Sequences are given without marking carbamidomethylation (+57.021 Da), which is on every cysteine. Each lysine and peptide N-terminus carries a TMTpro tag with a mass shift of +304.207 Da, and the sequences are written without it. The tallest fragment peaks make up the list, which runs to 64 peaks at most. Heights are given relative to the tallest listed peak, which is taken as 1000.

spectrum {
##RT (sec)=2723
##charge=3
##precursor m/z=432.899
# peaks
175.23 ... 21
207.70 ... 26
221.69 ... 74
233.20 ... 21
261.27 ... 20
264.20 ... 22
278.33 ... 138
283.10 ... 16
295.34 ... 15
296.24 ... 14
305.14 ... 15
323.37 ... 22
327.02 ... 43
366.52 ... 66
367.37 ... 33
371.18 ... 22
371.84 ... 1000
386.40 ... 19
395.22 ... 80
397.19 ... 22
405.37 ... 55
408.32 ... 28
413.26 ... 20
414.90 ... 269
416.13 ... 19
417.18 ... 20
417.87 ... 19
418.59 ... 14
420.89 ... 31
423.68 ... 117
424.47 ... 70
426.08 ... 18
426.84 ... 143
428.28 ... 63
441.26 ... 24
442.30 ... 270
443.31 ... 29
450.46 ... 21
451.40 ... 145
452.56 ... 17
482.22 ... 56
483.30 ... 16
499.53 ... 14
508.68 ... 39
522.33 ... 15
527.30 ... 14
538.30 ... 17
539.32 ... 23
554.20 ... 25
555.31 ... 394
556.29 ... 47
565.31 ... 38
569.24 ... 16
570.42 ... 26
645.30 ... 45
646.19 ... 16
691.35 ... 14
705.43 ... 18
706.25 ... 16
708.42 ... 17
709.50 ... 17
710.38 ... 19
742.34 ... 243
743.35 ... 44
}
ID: HLPYFCR (very high)
Modifications: only the fixed ones | Elemental formula: C54[13C]7H90N14[15N]2O13S | Calculated mass: 1295.6770 Da | Bonds covered: 5 of 6 | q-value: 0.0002 | Protein match: Riboflavin kinase (RFK, Q969G6) | Position in protein: 3-9 | Protein's organism: Homo sapiens | Residues whose order the peaks leave open: F5-C6
Marked peaks: 371.84 = y5(2+); 555.31 = b2; 442.30 = b1; 742.34 = y5; 426.84 = precursor-18(3+); 278.33 = b2(2+); 221.69 = b1(2+); 428.28 = y6(2+); 482.22 = y3; 556.29 = b2+i; 645.30 = y4; 743.35 = y5+i; 443.31 = b1+i; 408.32 = b4(2+); 175.23 = y1; 483.30 = y3+i; 646.19 = y4+i

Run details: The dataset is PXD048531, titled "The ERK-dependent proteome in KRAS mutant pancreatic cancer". Taxonomy: Homo sapiens. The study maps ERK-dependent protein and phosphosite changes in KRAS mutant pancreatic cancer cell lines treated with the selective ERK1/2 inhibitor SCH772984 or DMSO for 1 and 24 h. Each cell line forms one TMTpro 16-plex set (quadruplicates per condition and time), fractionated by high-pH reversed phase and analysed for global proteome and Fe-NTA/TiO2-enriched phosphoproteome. The sample: material: cultured cells; health: pancreatic ductal adenocarcinoma (KRAS mutant); extract: total peptides (global proteome); multiplexed conditions: SCH772984 1 uM vs vehicle (DMSO), 1 h and 24 h; fraction: 16. Proteins were subjected to digestion with trypsin. The spectra come from Orbitrap Fusion Lumos, and fragmentation was by CID. The fragment scans are low resolution (about ±0.5 m/z).